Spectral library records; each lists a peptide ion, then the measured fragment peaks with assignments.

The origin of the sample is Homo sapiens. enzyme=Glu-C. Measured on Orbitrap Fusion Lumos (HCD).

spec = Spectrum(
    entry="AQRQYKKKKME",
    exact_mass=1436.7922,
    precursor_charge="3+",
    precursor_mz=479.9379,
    peak_list=[
    (102.055,8,"Imm-E"),
    (104.053,7,"Imm-M"),
    (110.072,9),
    (129.102,100),
    (130.050,9,"y1-H2O"),
    (136.076,9,"Imm-Y"),
    (143.118,9),
    (148.061,35,"y1"),
    (177.087,5),
    (178.252,30),
    (178.262,9),
    (257.198,11,"internal-KK"),
    (279.101,12,"y2"),
    (310.169,9),
    (332.197,7,"y5++"),
    (356.204,10,"b3"),
    (377.742,5),
    (385.294,6,"internal-KKK"),
    (387.575,7),
    (391.738,4),
    (394.657,7),
    (399.914,9),
    (405.587,16),
    (406.266,12),
    (407.196,8,"y3"),
    (414.920,7),
    (415.254,9),
    (415.278,8),
    (415.755,32),
    (424.918,15),
    (430.921,21),
    (431.255,21),
    (436.924,15),
    (447.758,20),
    (452.262,8,"b7++"),
    (456.594,5),
    (457.745,5),
    (465.270,4),
    (468.258,5),
    (468.595,6),
    (470.771,6),
    (471.287,20),
    (473.935,18,"prec-H2O+++"),
    (474.265,24,"prec-NH3+++"),
    (484.263,14,"b4"),
    (516.310,12,"b8++"),
    (535.291,16,"y4"),
    (571.849,4,"b9-NH3++"),
    (580.357,17,"b9++"),
    (619.332,10,"a5"),
    (619.855,5,"y9++"),
    (636.871,13,"b10-H2O++"),
    (645.876,23,"b10++"),
    (646.320,4),
    (647.326,22,"b5"),
    (654.881,10),
    (663.386,24,"y5"),
    (675.376,5,"y10-NH3++"),
    (683.886,7,"y10++"),
    (703.337,5),
    (775.421,19,"b6"),
    (831.431,21),
    (903.513,11,"b7"),
    (1031.612,7,"b8")
]
)
Chance of being right: 99%

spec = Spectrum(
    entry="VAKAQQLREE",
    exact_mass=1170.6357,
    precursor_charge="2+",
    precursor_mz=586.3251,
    peak_list=[
    (84.081,23,"Imm-K-NH3"),
    (86.096,4,"Imm-L/I"),
    (101.107,3,"Imm-K"),
    (110.071,3),
    (129.102,100),
    (136.076,3),
    (143.118,4,"a2"),
    (148.060,7,"y1"),
    (178.255,21),
    (183.113,3),
    (200.139,13),
    (258.109,6),
    (259.093,6,"y2-H2O"),
    (276.156,14),
    (292.166,6),
    (328.235,3),
    (370.246,8,"b4"),
    (423.308,4),
    (433.205,4,"y3"),
    (439.219,5),
    (441.319,5),
    (448.276,4,"b8++"),
    (448.774,6),
    (449.215,6),
    (451.226,4),
    (455.230,3),
    (486.282,3),
    (486.784,6),
    (501.273,23,"y8++"),
    (503.811,5),
    (504.308,5),
    (512.321,20),
    (512.823,24),
    (521.271,3),
    (521.326,3),
    (521.830,5),
    (529.784,8),
    (536.792,16,"y9++"),
    (546.289,5,"y4"),
    (558.277,3),
    (576.843,3),
    (577.339,11),
    (577.835,16),
    (602.282,7),
    (674.348,6,"y5"),
    (696.410,6),
    (730.378,5),
    (732.475,3),
    (733.483,3),
    (767.487,6),
    (802.405,16,"y6"),
    (824.503,3),
    (843.462,7),
    (873.443,26,"y7"),
    (879.520,3),
    (895.542,16,"b8"),
    (896.537,21),
    (913.438,4),
    (930.464,11),
    (971.557,9),
    (972.560,10),
    (1001.539,7,"y8"),
    (1042.593,9),
    (1043.596,11)
]
)
Chance of being right: 99%

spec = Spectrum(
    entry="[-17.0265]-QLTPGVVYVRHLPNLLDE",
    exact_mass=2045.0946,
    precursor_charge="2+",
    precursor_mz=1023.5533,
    peak_list=[
    (110.071,11,"Imm-H"),
    (120.081,14),
    (129.102,22),
    (136.062,6),
    (136.076,7,"Imm-Y"),
    (148.061,8,"y1"),
    (155.081,13),
    (171.113,6),
    (173.129,6),
    (178.252,100),
    (178.262,33),
    (183.150,7),
    (201.123,7),
    (212.103,16),
    (226.155,22),
    (242.150,15),
    (245.113,8),
    (254.150,11,"internal-PGV"),
    (325.188,27,"internal-LPN"),
    (326.171,9,"b3"),
    (353.218,7,"internal-PGVV"),
    (371.231,6),
    (410.277,6),
    (438.272,12,"internal-LPNL"),
    (480.247,19,"b5"),
    (551.320,10,"a6"),
    (553.299,15,"internal-PNLLD"),
    (579.314,17,"b6"),
    (617.346,9,"b11++"),
    (659.893,8),
    (673.387,7),
    (673.892,16),
    (674.383,7),
    (678.382,9,"b7"),
    (700.352,38,"y6"),
    (779.434,11,"b14++"),
    (779.932,27),
    (787.946,10),
    (822.478,18),
    (835.975,12,"b15++"),
    (836.474,32),
    (860.974,8,"y15++"),
    (861.475,30),
    (892.517,9,"b16++"),
    (893.015,21),
    (911.997,6),
    (950.529,28),
    (1015.051,13,"prec-NH3++"),
    (1021.593,15),
    (1097.622,7),
    (1106.597,10,"y9"),
    (1205.672,9,"y10"),
    (1221.669,6),
    (1233.674,12,"b11"),
    (1234.680,18,"b11 isotope"),
    (1246.617,10),
    (1318.763,21,"a12"),
    (1319.766,24,"a12 isotope"),
    (1346.757,50,"b12"),
    (1347.761,77,"b12 isotope"),
    (1368.727,14,"y11"),
    (1369.729,30),
    (1467.789,11,"y12"),
    (1468.797,26)
]
)
Chance of being right: 99%

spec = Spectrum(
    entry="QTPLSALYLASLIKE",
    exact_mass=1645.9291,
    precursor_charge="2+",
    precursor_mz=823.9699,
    peak_list=[
    (110.071,23),
    (120.081,50),
    (129.102,90),
    (136.062,79),
    (136.076,21,"Imm-Y"),
    (140.071,15),
    (148.061,13,"y1"),
    (159.092,10),
    (171.113,11),
    (173.128,17),
    (178.250,100),
    (178.260,88),
    (183.149,29),
    (184.108,18),
    (185.092,34),
    (201.124,39),
    (202.119,20,"a2"),
    (211.144,13),
    (212.103,25,"b2-H2O"),
    (213.087,12,"b2-NH3"),
    (226.156,9),
    (228.135,11),
    (229.118,33),
    (230.114,26,"b2"),
    (240.134,8),
    (245.113,68),
    (276.156,35,"y2"),
    (280.166,8,"internal-PLS-H2O"),
    (292.129,12),
    (298.176,15,"internal-PLS"),
    (310.139,10,"b3-NH3"),
    (312.050,44),
    (330.060,63),
    (341.219,12),
    (389.239,16,"y3"),
    (395.229,13),
    (410.026,12),
    (423.224,11,"b4-NH3"),
    (563.284,11),
    (570.337,10),
    (589.355,12,"y5"),
    (645.364,9,"internal-PLSALY"),
    (660.393,17,"y6"),
    (683.419,8),
    (709.917,9),
    (773.477,14,"y7"),
    (777.606,9),
    (815.470,13),
    (820.978,9),
    (862.018,10),
    (911.022,8),
    (936.541,32,"y8"),
    (939.001,12),
    (945.547,8),
    (983.546,10),
    (1049.626,22,"y9"),
    (1090.546,13),
    (1120.669,10,"y10"),
    (1139.034,11),
    (1185.008,11),
    (1195.729,10),
    (1203.029,12),
    (1207.693,31,"y11"),
    (1417.828,57,"y13")
]
)
Chance of being right: 99%

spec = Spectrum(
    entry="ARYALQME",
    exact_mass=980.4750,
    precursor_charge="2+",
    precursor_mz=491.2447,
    peak_list=[
    (84.044,39,"Imm-E-H2O"),
    (84.081,20),
    (86.096,37,"Imm-L/I"),
    (101.071,25,"Imm-Q"),
    (102.055,19,"Imm-E"),
    (104.053,67,"Imm-M"),
    (106.049,14),
    (110.071,5),
    (120.081,5),
    (122.081,5),
    (129.066,6),
    (129.102,47),
    (130.050,25,"y1-H2O"),
    (136.076,7,"Imm-Y"),
    (148.061,90,"y1"),
    (167.082,6),
    (169.097,3),
    (178.250,4),
    (178.260,4),
    (211.119,10,"b2-NH3"),
    (226.155,4),
    (228.145,7,"b2"),
    (230.150,9),
    (231.098,6),
    (235.108,3),
    (242.150,5),
    (274.171,10),
    (274.673,13),
    (279.101,36,"y2"),
    (281.097,8),
    (288.169,3,"b5++"),
    (288.670,5),
    (297.184,3),
    (338.702,3),
    (344.186,4),
    (345.177,3),
    (352.700,4),
    (374.182,3,"b3-NH3"),
    (389.149,4,"y3-H2O"),
    (391.209,3,"b3"),
    (434.251,5,"a4"),
    (445.220,3,"b4-NH3"),
    (462.246,20,"b4"),
    (463.249,21),
    (547.335,16,"a5"),
    (548.339,19),
    (573.278,3),
    (574.281,3),
    (575.331,36,"b5"),
    (576.333,47),
    (591.308,3),
    (592.357,11),
    (593.360,15),
    (675.394,16,"a6"),
    (676.397,28),
    (687.366,4),
    (703.389,57,"b6"),
    (704.392,100),
    (790.411,7),
    (806.435,4),
    (807.437,21),
    (818.406,4),
    (835.432,12),
    (836.432,14)
]
)
Chance of being right: 99%